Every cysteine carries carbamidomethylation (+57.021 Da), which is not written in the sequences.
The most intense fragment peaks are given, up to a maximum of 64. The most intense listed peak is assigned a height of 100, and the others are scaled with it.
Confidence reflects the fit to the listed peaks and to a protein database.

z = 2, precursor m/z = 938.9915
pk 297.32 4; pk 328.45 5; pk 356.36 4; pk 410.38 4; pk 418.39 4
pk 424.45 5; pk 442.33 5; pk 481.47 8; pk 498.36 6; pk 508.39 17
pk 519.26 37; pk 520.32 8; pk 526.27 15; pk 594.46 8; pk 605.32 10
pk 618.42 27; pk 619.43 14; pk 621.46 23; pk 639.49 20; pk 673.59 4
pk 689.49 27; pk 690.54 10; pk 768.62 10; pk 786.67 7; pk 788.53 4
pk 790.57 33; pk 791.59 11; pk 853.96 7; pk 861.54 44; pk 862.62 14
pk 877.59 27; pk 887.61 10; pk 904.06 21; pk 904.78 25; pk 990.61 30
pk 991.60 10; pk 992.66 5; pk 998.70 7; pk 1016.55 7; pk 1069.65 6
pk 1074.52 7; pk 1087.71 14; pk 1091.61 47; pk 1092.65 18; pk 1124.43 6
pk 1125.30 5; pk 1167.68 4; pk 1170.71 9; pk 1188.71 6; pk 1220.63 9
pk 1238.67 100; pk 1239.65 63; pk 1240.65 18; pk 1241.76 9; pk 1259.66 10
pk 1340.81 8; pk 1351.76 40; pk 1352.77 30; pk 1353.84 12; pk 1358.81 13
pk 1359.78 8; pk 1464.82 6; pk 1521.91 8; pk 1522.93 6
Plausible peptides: {"AVGGAGLIFTEATAVTADGR": "99%"}
Elemental formula: C81H133N23O28
Calculated monoisotopic mass: 1875.9690 Da
Explained intensity: 81%
Cleavages seen: 13 of 19
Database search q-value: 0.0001
Neutral mass: 1875.968 Da
Identified fragments:
  356.36 b5
  418.39 y4
  498.36 a7
  508.39 b7-H2O
  519.26 y5
  520.32 y5 13C
  526.27 b7
  618.42 y6
  619.43 y6 13C
  621.46 b8-H2O
  639.49 b8
  689.49 y7
  690.54 y7 13C
  768.62 b9-H2O
  786.67 b9
  790.57 y8
  791.59 y8 13C
  853.96 y18++
  861.54 y9
  862.62 y9 13C
  887.61 b10
  990.61 y10
  991.60 y10 13C
  998.70 b11-H2O
  1016.55 b11
  1069.65 b12-H2O
  1074.52 y11-NH3
  1087.71 b12
  1091.61 y11
  1092.65 y11 13C
  1170.71 b13-H2O
  1188.71 b13
  1220.63 y12-H2O
  1238.67 y12
  1239.65 y12 13C
  1259.66 b14
  1340.81 b15-H2O
  1351.76 y13
  1352.77 y13 13C
  1358.81 b15
  1359.78 b15 13C
  1464.82 y14
  1521.91 y15
  1522.93 y15 13C

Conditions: Protease: trypsin. MS instrument: LTQ Orbitrap Velos. Low-resolution MS/MS; allow 0.5 m/z on fragment masses.